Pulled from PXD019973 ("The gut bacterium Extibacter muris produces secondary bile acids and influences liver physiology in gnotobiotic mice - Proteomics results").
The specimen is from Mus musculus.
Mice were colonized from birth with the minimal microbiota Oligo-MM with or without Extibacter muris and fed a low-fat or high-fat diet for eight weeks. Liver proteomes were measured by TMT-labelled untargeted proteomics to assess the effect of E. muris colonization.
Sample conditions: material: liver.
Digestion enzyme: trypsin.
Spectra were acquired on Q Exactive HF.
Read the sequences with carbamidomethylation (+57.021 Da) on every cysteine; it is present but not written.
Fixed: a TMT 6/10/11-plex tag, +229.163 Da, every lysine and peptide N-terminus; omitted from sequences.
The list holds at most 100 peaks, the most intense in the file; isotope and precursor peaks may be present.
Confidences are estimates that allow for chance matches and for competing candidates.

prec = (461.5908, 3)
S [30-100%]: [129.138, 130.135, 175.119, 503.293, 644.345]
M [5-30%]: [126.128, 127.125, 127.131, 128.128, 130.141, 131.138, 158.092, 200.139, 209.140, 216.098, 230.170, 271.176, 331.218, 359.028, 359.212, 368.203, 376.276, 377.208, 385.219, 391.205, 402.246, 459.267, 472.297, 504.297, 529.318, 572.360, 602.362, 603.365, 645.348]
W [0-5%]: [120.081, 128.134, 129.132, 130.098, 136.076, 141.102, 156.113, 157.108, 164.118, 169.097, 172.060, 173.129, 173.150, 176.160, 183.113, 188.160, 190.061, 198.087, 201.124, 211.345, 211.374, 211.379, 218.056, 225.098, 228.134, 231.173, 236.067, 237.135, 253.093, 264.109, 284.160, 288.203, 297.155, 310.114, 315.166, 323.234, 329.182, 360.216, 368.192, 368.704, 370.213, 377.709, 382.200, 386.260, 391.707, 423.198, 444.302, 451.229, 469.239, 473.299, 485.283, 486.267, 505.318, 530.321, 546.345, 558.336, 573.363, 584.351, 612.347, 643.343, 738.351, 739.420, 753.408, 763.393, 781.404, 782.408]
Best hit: ELGDHVTNLR, 0.99
Precursor mass error: -0.8 ppm
Cleavages seen: 9 of 9
Organism: Mus musculus
Peak annotations:
mz,ion
175.119,y1
288.203,y2
402.246,y3
503.293,y4
602.362,y5
739.420,y6
370.213,y6^2
359.212,b1
472.297,b2
529.318,b3
644.345,b4
781.404,b5
391.205,b5^2
157.108,y1-18
158.092,y1-17
271.176,y2-17
385.219,y3-17
485.283,y4-18
486.267,y4-17
584.351,y5-18
763.393,b5-18
382.200,b5-18^2
331.218,a1
444.302,a2
753.408,a5
173.129,internal-VT-28
183.113,internal-VT-18
198.087,internal-TN-18
200.139,internal-NL-28
201.124,internal-VT
209.140,internal-HV-28
216.098,internal-TN
225.098,internal-DH-28
228.134,internal-NL
237.135,internal-HV
253.093,internal-DH
297.155,internal-VTN-18
310.114,internal-GDH
315.166,internal-VTN
329.182,internal-TNL
423.198,internal-LGDH
230.170,intact tag
126.128,reporter ion
127.125,reporter ion
127.131,reporter ion
128.128,reporter ion
128.134,reporter ion
129.132,reporter ion
129.138,reporter ion
130.135,reporter ion
130.141,reporter ion
131.138,reporter ion
231.173,intact tag M+1
360.216,b1 M+1
391.707,b5^2 M+1
473.299,b2 M+1
504.297,y4 M+1
530.321,b3 M+1
603.365,y5 M+1
645.348,b4 M+1
782.408,b5 M+1